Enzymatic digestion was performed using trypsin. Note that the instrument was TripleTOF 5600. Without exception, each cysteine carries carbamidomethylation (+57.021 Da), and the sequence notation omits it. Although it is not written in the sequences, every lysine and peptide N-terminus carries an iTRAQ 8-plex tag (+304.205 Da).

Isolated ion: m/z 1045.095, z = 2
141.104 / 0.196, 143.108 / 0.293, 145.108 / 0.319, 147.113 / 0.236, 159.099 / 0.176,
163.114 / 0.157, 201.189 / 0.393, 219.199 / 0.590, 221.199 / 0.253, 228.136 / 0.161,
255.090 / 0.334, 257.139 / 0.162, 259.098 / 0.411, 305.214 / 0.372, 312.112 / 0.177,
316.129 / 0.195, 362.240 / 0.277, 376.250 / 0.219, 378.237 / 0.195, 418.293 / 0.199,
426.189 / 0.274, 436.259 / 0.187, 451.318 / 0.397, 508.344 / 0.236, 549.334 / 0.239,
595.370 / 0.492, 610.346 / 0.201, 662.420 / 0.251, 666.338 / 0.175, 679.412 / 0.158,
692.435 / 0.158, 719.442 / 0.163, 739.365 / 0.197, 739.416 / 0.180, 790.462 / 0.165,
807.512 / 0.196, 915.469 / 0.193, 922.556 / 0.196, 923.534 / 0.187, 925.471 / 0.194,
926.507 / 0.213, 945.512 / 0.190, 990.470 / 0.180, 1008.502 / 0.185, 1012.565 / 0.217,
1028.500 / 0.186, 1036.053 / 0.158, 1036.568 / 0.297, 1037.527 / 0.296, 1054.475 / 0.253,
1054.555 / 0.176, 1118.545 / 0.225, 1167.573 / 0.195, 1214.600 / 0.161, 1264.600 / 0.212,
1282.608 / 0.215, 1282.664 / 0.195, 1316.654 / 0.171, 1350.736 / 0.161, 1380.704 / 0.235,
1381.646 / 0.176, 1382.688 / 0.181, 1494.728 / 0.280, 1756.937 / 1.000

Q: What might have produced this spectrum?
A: GFTEWELDVLSGK 99%

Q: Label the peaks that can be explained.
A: y3 at 595.370 | y1 at 451.318 | intact tag at 305.214 | precursor-NH3^2+ at 1036.568 | b1 at 362.240 | y2 at 508.344 | b8 at 1282.608 | b8-H2O at 1264.600 | b3 at 610.346 | y6 at 922.556 | y5 at 807.512 | b5 at 925.471 | y9 at 1350.736 | precursor-H2O^2+ at 1036.053

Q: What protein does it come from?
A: GPI transamidase component PIG-S (Ahy_B04g072356, A0A444ZMW5), residues 488 to 500 (shared; other genes: 1).

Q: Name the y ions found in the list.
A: y1, y2, y3, y5, y6 and y9.

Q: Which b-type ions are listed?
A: b1, b3, b5 and b8.

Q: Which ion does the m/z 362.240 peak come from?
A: Identity of m/z 362.240: b1 - the first residue (G), charge 1+.